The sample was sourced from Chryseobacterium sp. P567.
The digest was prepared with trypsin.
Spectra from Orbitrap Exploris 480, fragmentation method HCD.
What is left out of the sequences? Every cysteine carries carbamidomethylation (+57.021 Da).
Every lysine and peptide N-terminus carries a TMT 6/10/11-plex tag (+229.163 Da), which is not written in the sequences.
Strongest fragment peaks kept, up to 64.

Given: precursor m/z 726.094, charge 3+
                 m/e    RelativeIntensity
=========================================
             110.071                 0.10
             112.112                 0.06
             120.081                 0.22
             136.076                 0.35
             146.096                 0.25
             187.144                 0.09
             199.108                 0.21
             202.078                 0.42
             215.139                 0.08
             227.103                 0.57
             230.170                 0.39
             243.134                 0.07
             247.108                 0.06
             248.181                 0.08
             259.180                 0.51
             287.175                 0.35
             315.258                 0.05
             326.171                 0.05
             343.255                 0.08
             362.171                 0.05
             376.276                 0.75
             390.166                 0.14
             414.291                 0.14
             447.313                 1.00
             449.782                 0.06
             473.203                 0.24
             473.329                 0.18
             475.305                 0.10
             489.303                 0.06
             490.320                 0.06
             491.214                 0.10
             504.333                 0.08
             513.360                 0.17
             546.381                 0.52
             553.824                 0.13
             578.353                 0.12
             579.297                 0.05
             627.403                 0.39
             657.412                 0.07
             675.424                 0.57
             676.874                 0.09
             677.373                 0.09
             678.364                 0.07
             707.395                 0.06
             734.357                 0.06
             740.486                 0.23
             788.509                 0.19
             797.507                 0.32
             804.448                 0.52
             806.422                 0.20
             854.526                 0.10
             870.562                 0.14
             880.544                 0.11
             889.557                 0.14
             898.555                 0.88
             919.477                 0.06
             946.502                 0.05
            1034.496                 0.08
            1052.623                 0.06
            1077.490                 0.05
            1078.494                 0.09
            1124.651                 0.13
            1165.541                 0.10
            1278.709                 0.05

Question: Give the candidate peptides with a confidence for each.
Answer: LAVNLGTPEYTLEVAK
Confidence: 0.99

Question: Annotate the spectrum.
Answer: 136.076 = imm(Y); 187.144 = internal TL-CO; 199.108 = internal TP; 215.139 = internal TL; 227.103 = internal PE; 230.170 = whole tag; 243.134 = internal LE; 315.258 = a1; 343.255 = b1; 376.276 = y1; 390.166 = internal PEY; 414.291 = b2; 447.313 = y2; 491.214 = internal TPEY; 513.360 = b3; 546.381 = y3; 627.403 = b4; 657.412 = y4-H2O; 675.424 = y4; 740.486 = b5; 788.509 = y5; 797.507 = b6; 870.562 = a7; 880.544 = b7-H2O; 889.557 = y6; 898.555 = b7; 1052.623 = y7; 1124.651 = b9; 1278.709 = y9

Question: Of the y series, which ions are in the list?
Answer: y1, y2, y3, y4, y5, y6, y7 and y9.